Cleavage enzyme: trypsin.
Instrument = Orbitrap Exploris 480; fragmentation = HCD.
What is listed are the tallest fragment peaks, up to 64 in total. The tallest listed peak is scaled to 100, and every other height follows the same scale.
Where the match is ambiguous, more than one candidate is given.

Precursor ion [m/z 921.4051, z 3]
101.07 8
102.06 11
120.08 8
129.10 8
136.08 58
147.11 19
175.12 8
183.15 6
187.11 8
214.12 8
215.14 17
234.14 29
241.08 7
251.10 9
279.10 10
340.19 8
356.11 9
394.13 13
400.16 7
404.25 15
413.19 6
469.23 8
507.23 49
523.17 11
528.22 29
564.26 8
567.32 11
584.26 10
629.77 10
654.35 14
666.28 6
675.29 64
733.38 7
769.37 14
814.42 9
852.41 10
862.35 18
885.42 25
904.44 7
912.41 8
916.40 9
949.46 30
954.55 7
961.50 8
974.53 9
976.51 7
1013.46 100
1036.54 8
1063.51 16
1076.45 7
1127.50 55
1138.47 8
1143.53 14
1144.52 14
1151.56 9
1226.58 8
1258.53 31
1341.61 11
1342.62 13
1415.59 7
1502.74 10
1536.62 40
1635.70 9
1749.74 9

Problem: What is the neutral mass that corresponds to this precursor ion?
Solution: Neutral mass: 2761.193 Da; formula: (m/z − 1.00728) × 3.

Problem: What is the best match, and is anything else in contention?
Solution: {"DFHQFPLEEDYDVNPM[Oxidation]DSYGLSK": "99%"}

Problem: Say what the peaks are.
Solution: 147.11: y1; 234.14: y2; 404.25: y4; 567.32: y5; 654.35: y6; 769.37: y7; 916.40: y8; 1013.46: y9; 507.23: y9^2+; 1127.50: y10; 564.26: y10^2+; 1226.58: y11; 1341.61: y12; 400.16: b3; 528.22: b4; 675.29: b5; 885.42: b7; 1143.53: b9; 1258.53: b10; 629.77: b10^2+; 1536.62: b12; 1635.70: b13; 1749.74: b14; 129.10: y1-H2O; 852.41: y8-CH4SO; 949.46: y9-CH4SO; 1063.51: y10-CH4SO; 214.12: int(VN); 251.10: int(SY); 279.10: int(DY); 340.19: int(PLE); 394.13: int(DYD); 413.19: int(FHQ); 523.17: int(EDYD); 584.26: int(PLEED); 101.07: imm(Q); 102.06: imm(E); 120.08: imm(F); 136.08: imm(Y)